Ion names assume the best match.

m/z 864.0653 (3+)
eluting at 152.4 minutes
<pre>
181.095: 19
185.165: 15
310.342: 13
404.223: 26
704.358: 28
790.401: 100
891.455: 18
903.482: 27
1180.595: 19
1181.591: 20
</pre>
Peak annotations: 404.223 y_3 +QTR, 790.401 y_7, 903.482 y_8 +L, 1180.595 y_10 +NY, 1181.591 y_10 13C
Proposed peptide: AFEHTSAYDGM(+15.99)IANYLGTIDQTR, probability 60%
Neutral mass: 2589.174 Da

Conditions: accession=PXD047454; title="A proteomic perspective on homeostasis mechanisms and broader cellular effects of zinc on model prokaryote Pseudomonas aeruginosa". The origin of the sample is Pseudomonas aeruginosa PAO1. Conditions of this sample: material: cells; medium: M9 minimal medium; time: 16 h (mid-log phase). Digestion of the proteins employed trypsin. Instrument = Q Exactive.